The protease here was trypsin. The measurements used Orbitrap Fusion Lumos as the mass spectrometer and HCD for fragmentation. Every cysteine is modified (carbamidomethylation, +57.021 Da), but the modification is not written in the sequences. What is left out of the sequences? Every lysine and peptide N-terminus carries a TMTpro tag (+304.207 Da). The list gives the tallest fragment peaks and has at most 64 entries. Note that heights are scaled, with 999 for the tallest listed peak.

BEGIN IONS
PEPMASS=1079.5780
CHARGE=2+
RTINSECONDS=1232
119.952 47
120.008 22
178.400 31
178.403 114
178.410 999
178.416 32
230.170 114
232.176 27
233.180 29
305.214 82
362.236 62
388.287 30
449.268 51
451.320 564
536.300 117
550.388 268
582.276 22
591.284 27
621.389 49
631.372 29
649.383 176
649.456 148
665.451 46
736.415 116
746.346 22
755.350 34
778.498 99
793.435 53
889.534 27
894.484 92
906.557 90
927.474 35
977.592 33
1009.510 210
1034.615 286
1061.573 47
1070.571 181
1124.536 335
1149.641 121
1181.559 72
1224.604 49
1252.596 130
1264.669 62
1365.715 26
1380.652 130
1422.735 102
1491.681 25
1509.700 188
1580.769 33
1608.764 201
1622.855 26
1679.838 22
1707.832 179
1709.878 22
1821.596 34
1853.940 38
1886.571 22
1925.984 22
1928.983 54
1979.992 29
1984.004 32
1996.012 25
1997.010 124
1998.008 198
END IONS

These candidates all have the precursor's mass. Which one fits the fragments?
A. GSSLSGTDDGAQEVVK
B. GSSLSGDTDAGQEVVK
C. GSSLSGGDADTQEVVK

GSSLSGTDDGAQEVVK, labeled A.

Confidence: very high
Annotation: y1+ (451.320); y2+ (550.388); y3+ (649.456); y4+ (778.498); y5+ (906.557); y6+ (977.592); y7+ (1034.615); y8+ (1149.641); y9+ (1264.669); y10+ (1365.715); y11+ (1422.735); y13+ (1622.855); y14+ (1709.878); b1+ (362.236); b2+ (449.268); b3+ (536.300); b4+ (649.383); b5+ (736.415); b6+ (793.435); b7+ (894.484); b8+ (1009.510); b9+ (1124.536); b10+ (1181.559); b11+ (1252.596); b12+ (1380.652); b13+ (1509.700); b14+ (1608.764); b15+ (1707.832); y5-NH3+ (889.534); b4-H2O+ (631.372); b13-H2O+ (1491.681); a4+ (621.389); a11+ (1224.604); a14+ (1580.769); a15+ (1679.838); precursor-H2O++ (1070.571); tag ion (305.214)